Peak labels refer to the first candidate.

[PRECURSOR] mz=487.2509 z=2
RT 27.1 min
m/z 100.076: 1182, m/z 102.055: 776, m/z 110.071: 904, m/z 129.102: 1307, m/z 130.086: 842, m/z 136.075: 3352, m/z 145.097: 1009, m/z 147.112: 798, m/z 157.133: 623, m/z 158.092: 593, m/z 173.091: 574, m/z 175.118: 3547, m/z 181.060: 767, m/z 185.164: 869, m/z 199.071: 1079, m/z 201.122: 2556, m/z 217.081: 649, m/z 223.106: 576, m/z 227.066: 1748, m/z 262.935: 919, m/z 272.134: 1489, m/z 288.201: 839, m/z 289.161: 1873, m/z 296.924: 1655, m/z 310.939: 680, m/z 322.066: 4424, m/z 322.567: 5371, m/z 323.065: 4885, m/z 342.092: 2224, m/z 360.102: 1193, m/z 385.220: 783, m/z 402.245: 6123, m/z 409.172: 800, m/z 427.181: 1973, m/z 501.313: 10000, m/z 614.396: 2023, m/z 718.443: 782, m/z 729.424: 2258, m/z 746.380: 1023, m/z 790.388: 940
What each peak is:
102.055 → a1
158.092 → y1-NH3
175.118 → y1
217.081 → a2
227.066 → b2-H2O
272.134 → y2-NH3
289.161 → y2
342.092 → b3-H2O
360.102 → b3
385.220 → y3-NH3
402.245 → y3
501.313 → y4
614.396 → y5
729.424 → y6
Top candidate: EDDIVINR (confident, 99%)
Elemental formula: C40H68N12O16
Monoisotopic mass: 972.4876 Da
Explained intensity: 46%
Backbone bonds with an ion: 6 of 7
Measured neutral mass: 972.487 Da
Residues whose order the peaks leave open: E1-D2

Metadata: Enzymatic digestion was performed using trypsin. MS used: Q Exactive HF.